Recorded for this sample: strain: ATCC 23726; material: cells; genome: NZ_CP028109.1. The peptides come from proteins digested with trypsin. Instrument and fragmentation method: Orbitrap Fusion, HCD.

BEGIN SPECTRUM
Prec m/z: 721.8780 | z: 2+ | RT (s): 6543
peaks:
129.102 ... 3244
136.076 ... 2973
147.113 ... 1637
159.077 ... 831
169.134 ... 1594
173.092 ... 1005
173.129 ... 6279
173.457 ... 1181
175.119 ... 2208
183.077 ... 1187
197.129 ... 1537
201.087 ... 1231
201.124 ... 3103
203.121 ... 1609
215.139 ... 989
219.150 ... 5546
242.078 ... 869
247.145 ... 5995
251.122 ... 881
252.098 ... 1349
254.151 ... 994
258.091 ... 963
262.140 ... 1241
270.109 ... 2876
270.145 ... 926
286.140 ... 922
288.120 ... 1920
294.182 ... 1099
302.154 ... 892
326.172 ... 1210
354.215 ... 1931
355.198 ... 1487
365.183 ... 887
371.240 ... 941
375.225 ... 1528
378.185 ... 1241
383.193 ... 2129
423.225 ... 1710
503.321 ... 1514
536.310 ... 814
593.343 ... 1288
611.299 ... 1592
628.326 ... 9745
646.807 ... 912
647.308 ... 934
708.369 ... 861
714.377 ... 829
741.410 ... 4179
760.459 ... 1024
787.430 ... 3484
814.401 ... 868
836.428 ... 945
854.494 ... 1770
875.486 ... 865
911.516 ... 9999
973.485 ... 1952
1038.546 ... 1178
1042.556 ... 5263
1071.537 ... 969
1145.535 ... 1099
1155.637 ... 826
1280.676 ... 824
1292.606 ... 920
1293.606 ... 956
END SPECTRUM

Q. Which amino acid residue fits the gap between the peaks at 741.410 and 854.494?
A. It works out to 113.084, which fits leucine or isoleucine (L/I) (residue mass 113.084).

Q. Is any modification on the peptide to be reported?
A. Yes, the peptide is modified: carbamidomethylation on C10.

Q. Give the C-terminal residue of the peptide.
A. Arginine [R].

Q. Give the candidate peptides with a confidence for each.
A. EASLMGLLPC(cam)PVR
Probability correct: 0.99

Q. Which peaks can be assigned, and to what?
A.
175.119	y1
371.240	y3
628.326	y5
741.410	y6
854.494	y7
911.516	y8
1042.556	y9
1155.637	y10
201.087	b2
288.120	b3
354.215	y3-NH3
611.299	y5-NH3
183.077	b2-H2O
270.109	b3-H2O
383.193	b4-H2O
173.092	a2
302.154	int. LMG